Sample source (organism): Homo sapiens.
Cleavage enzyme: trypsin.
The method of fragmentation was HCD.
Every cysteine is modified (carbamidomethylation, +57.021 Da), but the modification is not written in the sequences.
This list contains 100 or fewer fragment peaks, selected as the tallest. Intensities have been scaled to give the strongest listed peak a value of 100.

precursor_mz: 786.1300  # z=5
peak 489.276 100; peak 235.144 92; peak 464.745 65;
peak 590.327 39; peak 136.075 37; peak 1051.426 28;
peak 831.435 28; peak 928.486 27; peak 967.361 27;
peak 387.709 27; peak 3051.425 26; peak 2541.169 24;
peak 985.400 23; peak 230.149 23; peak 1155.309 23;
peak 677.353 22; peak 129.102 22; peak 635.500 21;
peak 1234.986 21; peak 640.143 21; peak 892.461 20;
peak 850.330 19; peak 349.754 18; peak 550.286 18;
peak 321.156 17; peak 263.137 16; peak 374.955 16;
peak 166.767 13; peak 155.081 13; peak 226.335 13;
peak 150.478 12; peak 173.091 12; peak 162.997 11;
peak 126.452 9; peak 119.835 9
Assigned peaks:
Imm-Y	136.075
int(PG)	155.081
int(TK)	230.149
a2	235.144
b2	263.137
y8²⁺	387.709
y10²⁺	464.745
y5	489.276
y6	590.327
y7	677.353
y9	831.435
y10	928.486
b25³⁺	967.361
ID: YVTKPN(deam)SDDEDDGDEKEDDEEDKDDVPGPSTGGSLR, weak
Observed mass: 3925.614 Da